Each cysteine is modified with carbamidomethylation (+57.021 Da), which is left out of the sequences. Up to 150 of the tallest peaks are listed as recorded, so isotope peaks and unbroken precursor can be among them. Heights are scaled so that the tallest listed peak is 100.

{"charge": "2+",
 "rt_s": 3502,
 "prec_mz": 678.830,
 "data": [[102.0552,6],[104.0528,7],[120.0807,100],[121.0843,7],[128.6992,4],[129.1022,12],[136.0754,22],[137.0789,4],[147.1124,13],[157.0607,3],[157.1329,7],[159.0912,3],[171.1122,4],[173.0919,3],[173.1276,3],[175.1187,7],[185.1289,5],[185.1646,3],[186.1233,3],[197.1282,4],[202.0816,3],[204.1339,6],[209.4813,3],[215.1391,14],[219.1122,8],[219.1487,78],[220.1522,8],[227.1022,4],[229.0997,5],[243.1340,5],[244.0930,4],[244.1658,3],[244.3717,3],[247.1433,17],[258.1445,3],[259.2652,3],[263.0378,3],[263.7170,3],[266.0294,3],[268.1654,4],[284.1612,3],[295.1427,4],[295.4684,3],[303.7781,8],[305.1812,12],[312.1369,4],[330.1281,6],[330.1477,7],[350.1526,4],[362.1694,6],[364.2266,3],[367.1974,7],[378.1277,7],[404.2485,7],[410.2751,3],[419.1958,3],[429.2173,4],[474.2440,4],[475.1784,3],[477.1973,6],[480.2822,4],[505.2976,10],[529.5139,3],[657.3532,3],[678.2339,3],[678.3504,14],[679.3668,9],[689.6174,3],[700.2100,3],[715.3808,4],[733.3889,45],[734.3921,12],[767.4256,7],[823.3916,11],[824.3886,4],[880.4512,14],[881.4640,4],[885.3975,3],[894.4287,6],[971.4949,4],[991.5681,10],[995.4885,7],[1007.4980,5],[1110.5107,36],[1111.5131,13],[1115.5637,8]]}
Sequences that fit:
#1 FVDDFPMTVTGK | 0.99
PTMs: none
Intensity explained: 62%
Observed mass: 1355.645 Da
Order not fixed by the main ion series: F1-V2, P6-M7
Fragment annotation: imm. M 104.05 | imm. F 120.08 | imm. F M+1 121.08 | y1-18 129.10 | y1 147.11 | y2-18 186.12 | y2 204.13 | a2 219.15 | a2 M+1 220.15 | internal PM 229.10 | b2 247.14 | internal VTG 258.14 | y3 305.18 | internal PMT-18 312.14 | internal VDD 330.13 | internal PMT 330.15 | b3 362.17 | y7(2+) 367.20 | internal DDF 378.13 | y4 404.25 | internal PMTV 429.22 | internal DDFP 475.18 | b4 477.20 | y5 505.30 | y7-18 715.38 | y7 733.39 | y7 M+1 734.39 | y8 880.45 | y9 995.49 | y10 1110.51 | y10 M+1 1111.51

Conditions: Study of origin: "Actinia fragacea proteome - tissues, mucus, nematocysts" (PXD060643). Organism(s): Actinia fragacea. The digestion used trypsin. Note that the instrument was Q Exactive HF.